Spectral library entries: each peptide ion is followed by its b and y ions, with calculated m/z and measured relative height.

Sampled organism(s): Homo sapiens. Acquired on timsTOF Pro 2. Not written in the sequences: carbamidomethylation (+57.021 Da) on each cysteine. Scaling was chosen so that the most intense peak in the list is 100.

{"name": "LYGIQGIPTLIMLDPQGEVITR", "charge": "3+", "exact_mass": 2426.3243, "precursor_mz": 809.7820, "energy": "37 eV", "mz": [450.251, 674.383, 745.424, 802.442, 841.961, 899.495, 1014.521], "int": [90, 100, 90, 59, 94, 47, 24], "ion": ["y8²⁺", "y6", "b7", "y7", "y15²⁺", "y8", "y9"]}

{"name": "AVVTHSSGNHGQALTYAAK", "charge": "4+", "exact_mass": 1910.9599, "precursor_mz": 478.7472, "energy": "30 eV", "mz": [289.187, 433.243, 452.250, 553.298, 588.281, 659.331, 666.382, 702.847, 737.419, 821.900, 865.478, 922.499, 1047.497], "int": [64, 83, 46, 52, 100, 90, 72, 67, 14, 62, 16, 17, 35], "ion": ["y3", "y8²⁺", "y4", "y5", "b12²⁺", "y13²⁺", "y6", "y14²⁺", "y7", "y16²⁺", "y8", "y9", "b11"]}

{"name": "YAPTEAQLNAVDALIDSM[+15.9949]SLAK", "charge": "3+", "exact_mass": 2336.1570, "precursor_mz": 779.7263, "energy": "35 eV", "mz": [235.108, 418.266, 440.726, 497.268, 562.251, 565.301, 633.288, 639.834, 652.333, 732.374, 761.346, 767.360, 874.430, 880.444, 888.464, 988.473, 993.529, 1052.036, 1059.510, 1064.566, 1179.593, 1273.606], "int": [100, 10, 37, 18, 9, 38, 46, 23, 27, 54, 40, 86, 30, 9, 22, 9, 21, 26, 12, 26, 9, 9], "ion": ["b2", "y4", "y8²⁺", "y9²⁺", "b5", "y5", "b6", "y12²⁺", "y6", "y14²⁺", "b7", "y7", "b8", "y8", "y17²⁺", "b9", "y9", "y20²⁺", "b10", "y10", "y11", "b12"]}

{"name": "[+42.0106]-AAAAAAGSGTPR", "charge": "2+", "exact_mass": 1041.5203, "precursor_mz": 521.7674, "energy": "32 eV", "mz": [256.129, 272.172, 327.166, 373.219, 398.203, 430.241, 469.241, 517.273, 526.262, 574.294, 645.331, 716.369, 787.406, 858.443, 929.480], "int": [95, 28, 86, 20, 39, 41, 14, 25, 18, 94, 65, 100, 56, 22, 11], "ion": ["b3", "y2", "b4", "y3", "b5", "y4", "b6", "y5", "b7", "y6", "y7", "y8", "y9", "y10", "y11"]}

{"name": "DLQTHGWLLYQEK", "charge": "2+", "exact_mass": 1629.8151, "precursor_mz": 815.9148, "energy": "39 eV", "mz": [229.118, 276.155, 357.177, 404.214, 458.225, 567.277, 595.283, 652.305, 680.361, 793.445, 838.384, 951.468, 1036.546, 1064.552, 1402.711], "int": [85, 47, 21, 79, 98, 74, 100, 23, 26, 47, 53, 28, 51, 21, 49], "ion": ["b2", "y2", "b3", "y3", "b4", "y4", "b5", "b6", "y5", "y6", "b7", "b8", "y8", "b9", "y11"]}

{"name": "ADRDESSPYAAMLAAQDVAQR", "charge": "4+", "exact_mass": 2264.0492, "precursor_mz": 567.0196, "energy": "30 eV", "mz": [303.178, 374.215, 394.206, 429.683, 458.199, 473.283, 546.733, 582.252, 587.242, 588.310, 647.772, 674.274, 704.314, 716.369, 752.883, 761.306, 787.406, 858.443, 971.527, 1244.642, 1294.537], "int": [47, 29, 54, 100, 35, 65, 86, 78, 60, 75, 54, 39, 24, 71, 84, 59, 14, 31, 35, 14, 27], "ion": ["y2", "y3", "y7²⁺", "b8²⁺", "b4", "y4", "b10²⁺", "b11²⁺", "b5", "y5", "b12²⁺", "b6", "b13²⁺", "y6", "y14²⁺", "b7", "y7", "y8", "y9", "y12", "b12"]}

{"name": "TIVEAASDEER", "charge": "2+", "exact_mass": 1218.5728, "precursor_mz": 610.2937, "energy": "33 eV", "mz": [215.139, 314.207, 433.204, 443.250, 514.287, 548.231, 585.324, 635.263, 706.300, 777.337, 906.380, 1005.448], "int": [14, 17, 36, 18, 4, 11, 4, 63, 47, 81, 100, 58], "ion": ["b2", "b3", "y3", "b4", "b5", "y4", "b6", "y5", "y6", "y7", "y8", "y9"]}

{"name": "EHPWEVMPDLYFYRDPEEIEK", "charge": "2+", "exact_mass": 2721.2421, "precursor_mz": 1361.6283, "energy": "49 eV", "mz": [267.109, 389.239, 550.241, 679.283, 744.377, 778.352, 859.404, 909.392, 1121.472], "int": [10, 17, 16, 17, 100, 35, 24, 39, 10], "ion": ["b2", "y3", "b4", "b5", "y6", "b6", "y7", "b7", "b9"]}

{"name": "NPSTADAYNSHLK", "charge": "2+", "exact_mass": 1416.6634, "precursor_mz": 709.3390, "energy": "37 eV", "mz": [397.256, 657.284, 761.394, 832.431, 947.458, 1018.495], "int": [100, 38, 17, 72, 17, 34], "ion": ["y3", "b7", "y6", "y7", "y8", "y9"]}

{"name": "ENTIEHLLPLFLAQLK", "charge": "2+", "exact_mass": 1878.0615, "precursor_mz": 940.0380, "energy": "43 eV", "mz": [260.197, 345.140, 388.255, 572.377, 724.326, 837.410, 929.582, 1047.547], "int": [97, 62, 100, 90, 19, 17, 62, 60], "ion": ["y2", "b3", "y3", "y5", "b6", "b7", "y8", "b9"]}

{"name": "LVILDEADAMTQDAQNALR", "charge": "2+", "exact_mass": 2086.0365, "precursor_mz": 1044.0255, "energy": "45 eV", "mz": [213.160, 288.203, 326.244, 359.240, 439.328, 473.283, 554.355, 601.342, 672.379, 683.397, 754.435, 787.406, 869.461, 915.464, 940.499, 1016.512, 1071.539, 1147.552, 1172.587, 1218.590, 1333.616, 1404.654, 1648.723], "int": [44, 57, 58, 54, 73, 100, 77, 85, 77, 74, 44, 62, 62, 31, 47, 55, 42, 47, 11, 23, 34, 11, 10], "ion": ["b2", "y2", "b3", "y3", "b4", "y4", "b5", "y5", "y6", "b6", "b7", "y7", "b8", "y8", "b9", "y9", "b10", "y10", "b11", "y11", "y12", "y13", "y15"]}

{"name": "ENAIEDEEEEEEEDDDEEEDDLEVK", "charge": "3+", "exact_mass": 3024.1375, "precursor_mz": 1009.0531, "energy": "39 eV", "mz": [246.181, 375.224, 428.214, 718.362, 725.789, 790.310, 847.404, 930.369, 976.447, 1105.490], "int": [66, 70, 58, 20, 78, 94, 80, 52, 46, 100], "ion": ["y2", "y3", "b4", "y6", "y12²⁺", "y13²⁺", "y7", "b8", "y8", "y9"]}